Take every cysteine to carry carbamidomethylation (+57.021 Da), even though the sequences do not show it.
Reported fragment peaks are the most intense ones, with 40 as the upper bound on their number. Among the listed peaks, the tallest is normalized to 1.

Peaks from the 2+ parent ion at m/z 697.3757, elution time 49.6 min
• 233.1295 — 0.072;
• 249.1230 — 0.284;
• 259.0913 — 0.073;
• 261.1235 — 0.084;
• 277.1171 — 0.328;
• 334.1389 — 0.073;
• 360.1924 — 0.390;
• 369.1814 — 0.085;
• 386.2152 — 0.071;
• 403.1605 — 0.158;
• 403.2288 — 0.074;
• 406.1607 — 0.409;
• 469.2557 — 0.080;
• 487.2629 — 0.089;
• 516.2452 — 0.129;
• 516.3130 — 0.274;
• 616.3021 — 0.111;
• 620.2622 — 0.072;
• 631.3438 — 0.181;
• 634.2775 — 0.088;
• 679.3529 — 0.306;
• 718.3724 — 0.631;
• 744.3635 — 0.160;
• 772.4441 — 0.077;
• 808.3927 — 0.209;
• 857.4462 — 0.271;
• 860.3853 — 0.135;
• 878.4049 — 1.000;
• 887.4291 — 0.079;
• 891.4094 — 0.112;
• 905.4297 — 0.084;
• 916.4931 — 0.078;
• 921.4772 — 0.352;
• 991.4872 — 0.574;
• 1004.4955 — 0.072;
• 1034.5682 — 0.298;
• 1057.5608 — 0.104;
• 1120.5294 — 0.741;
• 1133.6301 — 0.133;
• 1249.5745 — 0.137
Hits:
1. M[Oxidation]LVILEGGYNLR	90%
Theoretical neutral mass: 1392.7435 Da; Share of listed intensity explained: 21%; Cleavages seen: 5 of 11; Neutral mass: 1392.737 Da
Peaks accounted for: 360.1924: b3; 921.4772: y8; 679.3529: y6; 1034.5682: y9; 808.3927: y7; 1133.6301: y10; 261.1235: b2; 233.1295: a2

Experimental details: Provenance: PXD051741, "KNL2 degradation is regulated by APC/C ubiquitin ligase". Taxon: Arabidopsis thaliana. Recorded for this sample: extract: IgG bead affinity purification, in-gel tryptic digest. Cleavage enzyme: trypsin. Instrument of acquisition: maXis.